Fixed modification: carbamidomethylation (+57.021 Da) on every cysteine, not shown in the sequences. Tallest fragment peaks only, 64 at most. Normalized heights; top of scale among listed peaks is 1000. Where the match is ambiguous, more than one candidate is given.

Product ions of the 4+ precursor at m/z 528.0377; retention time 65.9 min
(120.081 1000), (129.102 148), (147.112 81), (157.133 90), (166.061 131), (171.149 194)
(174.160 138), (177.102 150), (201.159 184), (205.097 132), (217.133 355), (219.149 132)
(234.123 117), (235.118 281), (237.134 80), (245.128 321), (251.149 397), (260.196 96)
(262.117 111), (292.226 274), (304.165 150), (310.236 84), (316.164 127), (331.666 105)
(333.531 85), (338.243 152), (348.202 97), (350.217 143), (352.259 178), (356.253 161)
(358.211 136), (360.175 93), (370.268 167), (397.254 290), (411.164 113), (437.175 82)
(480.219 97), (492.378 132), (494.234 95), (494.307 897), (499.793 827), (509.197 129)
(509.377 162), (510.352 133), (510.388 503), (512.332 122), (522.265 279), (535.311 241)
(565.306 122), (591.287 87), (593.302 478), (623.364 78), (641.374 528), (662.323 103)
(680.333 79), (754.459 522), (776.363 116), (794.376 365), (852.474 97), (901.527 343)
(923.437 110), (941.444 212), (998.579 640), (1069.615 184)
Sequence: IHVDGASGGFVAPFIFPHLK
Estimated probability: 0.99
Also possible: none found
Formula: C102H149N25O24
Calculated monoisotopic mass: 2108.1207 Da
Explained intensity: 73%
Backbone bonds with an ion: 16 of 19
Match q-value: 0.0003
Protein's organism: Candida albicans
Measured neutral mass: 2108.122 Da
Order not fixed by the main ion series: I1-H2, D4-G5
Ions assigned: 120.081 = immonium F, 494.307 = y4, 499.793 = y8++, 998.579 = y8, 641.374 = y5, 754.459 = y6, 593.302 = b6, 251.149 = b2, 794.376 = b9, 217.133 = internal PF-CO, 901.527 = y7, 245.128 = internal PF, 397.254 = y3, 235.118 = internal PH, 522.265 = b5, 535.311 = y9++, 941.444 = b10, 1069.615 = y9, 304.165 = internal GFV, 177.102 = internal GF-CO, 129.102 = y1-H2O, 350.217 = b3, 358.211 = internal PFI, 205.097 = internal GF, 316.164 = internal APF, 565.306 = a6, 776.363 = b9-H2O, 262.117 = internal GGF, 923.437 = b10-H2O, 331.666 = b7-H2O++, 662.323 = b7-H2O, 348.202 = internal PHL, 260.196 = y2, 360.175 = b8-H2O++, 333.531 = y8+++, 147.112 = y1, 237.134 = internal HV, 680.333 = b7

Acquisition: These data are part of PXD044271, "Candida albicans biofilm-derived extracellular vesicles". Organism: Candida albicans. Experimental condition: strain: SC5314; material: biofilm-derived extracellular vesicles; medium: RPMI 1640 with HEPES; time: 48 h biofilm growth. The digest was prepared with trypsin. Instrument used: Q Exactive HF.